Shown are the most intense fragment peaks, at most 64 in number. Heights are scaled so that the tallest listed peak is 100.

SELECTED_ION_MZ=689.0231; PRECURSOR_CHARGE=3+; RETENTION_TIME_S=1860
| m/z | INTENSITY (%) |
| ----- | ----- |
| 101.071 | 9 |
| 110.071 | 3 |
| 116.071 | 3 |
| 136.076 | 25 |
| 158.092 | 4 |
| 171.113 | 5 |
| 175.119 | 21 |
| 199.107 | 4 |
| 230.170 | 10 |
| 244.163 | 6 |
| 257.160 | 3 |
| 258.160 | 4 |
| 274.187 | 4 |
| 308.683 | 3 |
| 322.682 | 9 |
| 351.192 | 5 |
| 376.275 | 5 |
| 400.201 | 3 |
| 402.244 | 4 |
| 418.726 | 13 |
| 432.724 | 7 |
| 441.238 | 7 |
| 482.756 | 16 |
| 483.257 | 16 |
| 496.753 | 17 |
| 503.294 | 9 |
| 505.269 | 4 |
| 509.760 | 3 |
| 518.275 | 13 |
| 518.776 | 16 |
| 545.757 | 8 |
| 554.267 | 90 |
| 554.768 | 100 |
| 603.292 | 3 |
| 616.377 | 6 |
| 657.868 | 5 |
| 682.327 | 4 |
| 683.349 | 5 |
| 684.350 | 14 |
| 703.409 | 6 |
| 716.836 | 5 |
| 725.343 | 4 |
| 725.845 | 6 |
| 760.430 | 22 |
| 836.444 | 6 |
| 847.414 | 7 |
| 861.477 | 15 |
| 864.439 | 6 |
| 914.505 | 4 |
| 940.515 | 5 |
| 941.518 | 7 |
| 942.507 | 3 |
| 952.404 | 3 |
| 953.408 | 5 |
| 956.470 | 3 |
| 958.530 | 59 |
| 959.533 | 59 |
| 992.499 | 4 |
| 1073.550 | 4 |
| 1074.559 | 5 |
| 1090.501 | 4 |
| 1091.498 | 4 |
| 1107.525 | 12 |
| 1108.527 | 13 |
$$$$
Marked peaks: {"175.119": "y1", "274.187": "y2", "402.244": "y3", "503.294": "y4", "616.377": "y5", "703.409": "y6", "760.430": "y7", "861.477": "y8", "958.530": "y9", "1073.550": "y10", "258.160": "b2 2+", "322.682": "b3 2+", "351.192": "b4 2+", "864.439": "b5", "432.724": "b5 2+", "992.499": "b6", "496.753": "b6 2+", "1107.525": "b7", "554.267": "b7 2+", "725.343": "b11 2+", "158.092": "y1-NH3", "257.160": "y2-NH3", "940.515": "y9-H2O", "684.350": "b4-NH3", "847.414": "b5-NH3", "1090.501": "b7-NH3", "545.757": "b7-NH3 2+", "716.836": "b11-NH3 2+", "836.444": "a5", "683.349": "p-NH3 3+", "171.113": "int(PT-CO)", "199.107": "int(PT)", "101.071": "imm Q", "136.076": "imm Y", "230.170": "intact tag", "554.768": "b7 2+ M+1", "959.533": "y9 M+1", "1091.498": "b7-NH3 M+1", "1108.527": "b7 M+1"}
Best match: (tmt)-REEGYQDPTGSLTQVR
Conf.: 0.99
Next best: nothing close
Modified residues: a TMT 6/10/11-plex tag on the N-terminus | Theoretical neutral mass: 2064.0439 Da | Bond coverage: 14 of 15 | Stretches of unproven order: R1-E2

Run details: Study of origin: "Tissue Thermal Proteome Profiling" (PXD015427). Material from Rattus norvegicus was analysed. Heated tissue or blood lysates processed with modified SP3, trypsin digestion, TMT10 labelling; shotgun LC-MS/MS on Q Exactive and Orbitrap Fusion Lumos. The proteins had been digested by trypsin. Peptide fragmentation: HCD.